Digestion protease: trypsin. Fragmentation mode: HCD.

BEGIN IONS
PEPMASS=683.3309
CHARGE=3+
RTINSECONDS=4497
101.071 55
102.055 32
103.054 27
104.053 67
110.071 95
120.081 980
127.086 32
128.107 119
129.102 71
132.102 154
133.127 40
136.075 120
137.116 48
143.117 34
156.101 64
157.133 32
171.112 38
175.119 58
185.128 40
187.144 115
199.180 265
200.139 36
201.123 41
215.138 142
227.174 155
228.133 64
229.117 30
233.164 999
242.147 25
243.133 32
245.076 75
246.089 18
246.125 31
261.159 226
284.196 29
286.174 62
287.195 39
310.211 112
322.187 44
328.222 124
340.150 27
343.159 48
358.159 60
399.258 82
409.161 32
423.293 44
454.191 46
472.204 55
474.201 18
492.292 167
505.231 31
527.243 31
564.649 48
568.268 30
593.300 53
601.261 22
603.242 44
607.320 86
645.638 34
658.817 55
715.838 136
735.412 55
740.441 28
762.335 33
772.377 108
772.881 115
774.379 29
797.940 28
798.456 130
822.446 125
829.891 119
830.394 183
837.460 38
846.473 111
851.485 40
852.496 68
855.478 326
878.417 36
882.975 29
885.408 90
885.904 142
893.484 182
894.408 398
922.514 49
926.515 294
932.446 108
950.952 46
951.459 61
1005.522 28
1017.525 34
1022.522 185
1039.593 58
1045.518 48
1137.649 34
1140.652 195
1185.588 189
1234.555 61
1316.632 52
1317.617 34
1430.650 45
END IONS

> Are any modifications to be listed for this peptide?
No, none to report.

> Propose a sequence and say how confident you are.
FIEDLNMYEASKDGLFR
Assignment confidence: 99%
Alternative assignments: -

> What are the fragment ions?
102.06: E immonium, 104.05: M immonium, 120.08: F immonium, 136.08: Y immonium, 143.12: internal GL-CO, 171.11: internal GL, 175.12: y1+, 200.14: internal LN-CO, 201.12: internal DL-CO, 215.14: internal IE-CO, 228.13: internal LN, 229.12: internal DL, 233.16: a2+, 243.13: internal IE, 245.08: internal ED, 246.09: internal NM, 261.16: b2+, 322.19: y2+, 340.15: internal IED-H2O, 343.16: internal DLN, 358.16: internal IED, 472.20: internal EDLN, 474.20: internal DLNM, 492.29: y4+, 505.23: b4+, 593.30: y10++, 607.32: y5+, 658.82: y11++, 715.84: y12++, 735.41: y6+, 772.38: y13++, 772.88: y13++ 13C, 822.45: y7+, 829.89: y14++, 830.39: y14++ 13C, 885.41: y15-H2O++, 885.90: y15-NH3++, 893.48: y8+, 894.41: y15++, 950.95: y16++, 951.46: y16++ 13C, 1022.52: y9+, 1185.59: y10+, 1316.63: y11+

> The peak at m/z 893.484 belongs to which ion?
That's y8+ at m/z 893.484, in other words the last 8 residues (ASKDGLFR), charge 1+.